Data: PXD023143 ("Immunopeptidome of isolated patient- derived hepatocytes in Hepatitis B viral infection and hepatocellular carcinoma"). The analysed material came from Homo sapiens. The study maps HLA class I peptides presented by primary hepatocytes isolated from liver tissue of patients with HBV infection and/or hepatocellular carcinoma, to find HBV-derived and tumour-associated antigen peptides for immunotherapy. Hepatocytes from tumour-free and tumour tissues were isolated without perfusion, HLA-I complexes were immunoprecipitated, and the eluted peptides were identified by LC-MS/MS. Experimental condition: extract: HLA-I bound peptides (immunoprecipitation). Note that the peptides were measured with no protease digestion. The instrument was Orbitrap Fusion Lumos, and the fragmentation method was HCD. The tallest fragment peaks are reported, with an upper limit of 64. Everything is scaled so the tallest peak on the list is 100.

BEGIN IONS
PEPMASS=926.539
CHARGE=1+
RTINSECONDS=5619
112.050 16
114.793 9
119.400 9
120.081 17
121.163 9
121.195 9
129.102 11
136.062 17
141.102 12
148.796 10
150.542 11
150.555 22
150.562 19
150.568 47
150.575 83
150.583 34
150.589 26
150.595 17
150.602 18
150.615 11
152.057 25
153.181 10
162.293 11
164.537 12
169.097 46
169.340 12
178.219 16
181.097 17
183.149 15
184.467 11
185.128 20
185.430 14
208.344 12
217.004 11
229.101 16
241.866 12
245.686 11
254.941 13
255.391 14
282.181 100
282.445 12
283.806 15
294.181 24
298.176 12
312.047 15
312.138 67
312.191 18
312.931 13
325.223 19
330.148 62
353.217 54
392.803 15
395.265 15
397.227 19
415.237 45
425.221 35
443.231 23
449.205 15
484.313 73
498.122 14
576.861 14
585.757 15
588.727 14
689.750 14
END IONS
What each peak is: 185.128 = y2-H2O; 229.101 = b2; 330.148 = b3; 415.237 = a4; 425.221 = b4-H2O; 443.231 = b4; 484.313 = y5
Candidate: MPTIPALAL (confidence 0.90)
Modified residues: none | Bonds covered: 3 of 8 | Taxon: Homo sapiens | Precursor neutral mass: 925.532 Da | Order not fixed by the main ion series: M1-P2, P5-L9